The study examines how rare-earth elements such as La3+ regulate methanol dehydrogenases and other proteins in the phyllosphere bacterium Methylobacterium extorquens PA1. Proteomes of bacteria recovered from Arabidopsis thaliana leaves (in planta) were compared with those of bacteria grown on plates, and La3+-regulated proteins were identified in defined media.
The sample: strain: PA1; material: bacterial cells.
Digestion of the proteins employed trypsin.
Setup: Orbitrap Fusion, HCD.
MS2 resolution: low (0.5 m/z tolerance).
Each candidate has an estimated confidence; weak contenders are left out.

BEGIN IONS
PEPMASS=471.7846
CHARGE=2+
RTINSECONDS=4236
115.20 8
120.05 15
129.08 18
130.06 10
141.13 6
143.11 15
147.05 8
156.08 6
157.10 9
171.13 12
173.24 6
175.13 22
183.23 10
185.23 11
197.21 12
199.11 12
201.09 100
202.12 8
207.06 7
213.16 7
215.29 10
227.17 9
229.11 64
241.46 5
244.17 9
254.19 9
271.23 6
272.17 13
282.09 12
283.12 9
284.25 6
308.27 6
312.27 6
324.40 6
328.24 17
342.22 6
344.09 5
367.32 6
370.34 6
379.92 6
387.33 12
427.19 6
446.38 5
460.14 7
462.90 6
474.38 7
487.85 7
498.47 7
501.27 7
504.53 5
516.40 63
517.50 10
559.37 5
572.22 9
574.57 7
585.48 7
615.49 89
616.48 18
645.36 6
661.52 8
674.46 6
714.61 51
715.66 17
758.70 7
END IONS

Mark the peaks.
y(1)-H2O (157.10), y(1) (175.13), a(2) (201.09), b(2) (229.11), y(2)-NH3 (271.23), y(5)++ (308.27), b(3) (328.24), y(3)-NH3 (370.34), y(3) (387.33), parent-H2O++ (462.90), y(4) (516.40), y(4) M+1 (517.50), y(5) (615.49), y(5) M+1 (616.48), y(6) (714.61), y(6) M+1 (715.66)

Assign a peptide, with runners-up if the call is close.
DLVVEVLR
Match confidence: 99%
Lower-ranked matches: -

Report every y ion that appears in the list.
y1, y3, y4, y5 and y6.

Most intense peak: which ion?
Peak m/z 201.09 -> a(2): the first 2 residues (DL), charge 1+, minus CO.

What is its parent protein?
histidine kinase (TK0001_6009, A0A2N9AZ41), residues 1119 to 1126; it is shared, with other genes numbering 1.

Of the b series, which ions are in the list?
b2 and b3.